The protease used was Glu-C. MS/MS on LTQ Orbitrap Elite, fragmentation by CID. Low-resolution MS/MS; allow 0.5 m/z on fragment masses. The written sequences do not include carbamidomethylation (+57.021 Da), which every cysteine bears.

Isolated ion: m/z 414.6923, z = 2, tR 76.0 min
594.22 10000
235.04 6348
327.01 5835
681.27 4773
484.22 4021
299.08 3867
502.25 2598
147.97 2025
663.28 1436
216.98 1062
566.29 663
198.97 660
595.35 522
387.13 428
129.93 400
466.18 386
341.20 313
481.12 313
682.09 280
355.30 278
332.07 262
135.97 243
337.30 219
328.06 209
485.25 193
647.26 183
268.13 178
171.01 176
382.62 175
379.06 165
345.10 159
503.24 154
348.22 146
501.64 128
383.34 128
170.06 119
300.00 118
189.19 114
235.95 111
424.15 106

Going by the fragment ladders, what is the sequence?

Converting the precursor at m/z 414.6923 (2+) to neutral mass gives 827.370 Da.

y series, C-terminal end first, starting from the mass of water plus a proton (19.018):
y1 147.97: +128.95 = E
y2 235.04: +87.07 = S
y? 502.25: +267.21 = a gap, left open
From the end of the y ladder to the whole peptide (MH+): 326.13 = a gap consistent with Y + Y

From a start of one proton (1.007), the b ions read from the N-terminal end:
b2 327.01: +326.00 = a gap consistent with Y + Y
b4 481.12: +154.11 = tentatively G + P, order unknown
b5 594.22: +113.10 = L/I
b6 681.27: +87.05 = S
Last b ion to whole peptide (MH+, less water): 129.10 = E

Together the steps give <326.00><154.11>LSE, with each open stretch written as its mass. Leu and Ile weigh the same, so both are written L.

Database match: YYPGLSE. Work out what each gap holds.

The gap of 326.00 is YY, calculated 326.127.
The gap of 154.11 is PG, calculated 154.074.
Peptide mass: 827.370 Da (calculated).

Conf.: very high
What each peak is: [(129.93, "y1-H2O"), (147.97, "y1"), (216.98, "y2-H2O"), (235.04, "y2"), (299.08, "a2"), (327.01, "b2"), (387.13, "y4-H2O"), (481.12, "b4"), (502.25, "y5"), (503.24, "y5 M+1"), (566.29, "a5"), (594.22, "b5"), (595.35, "b5 M+1"), (663.28, "b6-H2O"), (681.27, "b6"), (682.09, "b6 M+1")]